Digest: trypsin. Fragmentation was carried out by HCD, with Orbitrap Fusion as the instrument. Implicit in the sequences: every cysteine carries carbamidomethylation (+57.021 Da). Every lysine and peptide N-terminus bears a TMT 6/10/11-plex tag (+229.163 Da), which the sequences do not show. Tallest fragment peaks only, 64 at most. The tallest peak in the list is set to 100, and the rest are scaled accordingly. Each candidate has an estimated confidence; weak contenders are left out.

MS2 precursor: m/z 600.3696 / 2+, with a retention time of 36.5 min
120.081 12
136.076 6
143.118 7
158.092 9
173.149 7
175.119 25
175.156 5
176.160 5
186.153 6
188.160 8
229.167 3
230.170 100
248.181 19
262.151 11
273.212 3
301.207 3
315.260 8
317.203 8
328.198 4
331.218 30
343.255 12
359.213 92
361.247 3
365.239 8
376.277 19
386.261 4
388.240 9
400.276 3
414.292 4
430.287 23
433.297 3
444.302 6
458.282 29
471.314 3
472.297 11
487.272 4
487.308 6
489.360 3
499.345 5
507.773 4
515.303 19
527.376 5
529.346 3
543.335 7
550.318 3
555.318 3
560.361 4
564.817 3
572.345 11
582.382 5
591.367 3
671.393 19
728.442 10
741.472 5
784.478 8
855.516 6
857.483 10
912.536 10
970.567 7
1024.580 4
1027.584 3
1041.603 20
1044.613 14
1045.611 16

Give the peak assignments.
| m/z | ion |
|---|---|
| 175.119 | y1 |
| 529.346 | y5 |
| 728.442 | y7 |
| 857.483 | y8 |
| 343.255 | b1 |
| 472.297 | b2 |
| 543.335 | b3 |
| 671.393 | b4 |
| 784.478 | b5 |
| 855.516 | b6 |
| 912.536 | b7 |
| 158.092 | y1-NH3 |
| 328.198 | y3-NH3 |
| 315.260 | a1 |
| 444.302 | a2 |
| 591.367 | p-H2O++ |
| 230.170 | tag ion |

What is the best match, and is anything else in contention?
LEAQLAGLR [99%]

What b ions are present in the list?
b1, b2, b3, b4, b5, b6 and b7.